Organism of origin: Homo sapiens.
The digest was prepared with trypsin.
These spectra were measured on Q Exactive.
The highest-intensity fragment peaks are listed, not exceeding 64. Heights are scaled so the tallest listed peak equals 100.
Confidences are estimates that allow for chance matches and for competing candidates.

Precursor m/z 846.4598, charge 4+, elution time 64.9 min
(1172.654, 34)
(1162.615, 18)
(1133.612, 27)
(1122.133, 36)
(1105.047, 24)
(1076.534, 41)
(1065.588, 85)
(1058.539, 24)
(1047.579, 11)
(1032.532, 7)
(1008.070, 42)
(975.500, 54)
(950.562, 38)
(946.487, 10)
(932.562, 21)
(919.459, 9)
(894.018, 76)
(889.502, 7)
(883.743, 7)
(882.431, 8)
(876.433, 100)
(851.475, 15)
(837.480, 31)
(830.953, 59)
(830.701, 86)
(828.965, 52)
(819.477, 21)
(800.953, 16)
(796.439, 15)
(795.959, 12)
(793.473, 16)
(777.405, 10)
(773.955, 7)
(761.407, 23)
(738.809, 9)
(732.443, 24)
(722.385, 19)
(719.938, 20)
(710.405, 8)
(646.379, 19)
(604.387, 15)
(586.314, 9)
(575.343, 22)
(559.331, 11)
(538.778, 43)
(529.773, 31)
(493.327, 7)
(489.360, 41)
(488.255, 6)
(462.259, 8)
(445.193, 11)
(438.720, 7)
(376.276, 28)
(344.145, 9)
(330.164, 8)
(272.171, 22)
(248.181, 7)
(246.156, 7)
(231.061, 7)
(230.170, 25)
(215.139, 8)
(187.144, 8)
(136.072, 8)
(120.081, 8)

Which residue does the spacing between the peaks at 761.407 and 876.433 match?
gap=115.026; residue=aspartate (D); residue mass=115.027

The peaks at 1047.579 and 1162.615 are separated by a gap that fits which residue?
The interval measures 115.036 and matches aspartate (D), residue mass 115.027.

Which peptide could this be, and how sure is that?
(tmt)-MTLADDVTLDDLIM(ox)AK(tmt)DDLSGADIK(tmt) (confidence 99%)

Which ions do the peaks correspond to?
876.43 = b(6), 975.50 = b(7), 489.36 = y(2), 376.28 = y(1), 230.17 = intact tag, 1058.54 = b(8)-H2O, 732.44 = y(5), 761.41 = b(5), 575.34 = b(3), 819.48 = y(6), 932.56 = y(7), 646.38 = b(4), 1162.62 = y(9), 604.39 = y(3), 795.96 = y(11)^2, 445.19 = internal-TLDD, 1047.58 = y(8), 344.15 = internal-LDD, 330.16 = internal-TLD, 462.26 = b(2)

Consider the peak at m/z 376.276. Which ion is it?
It is y(1) at m/z 376.276: the last residue (K), charge 1+.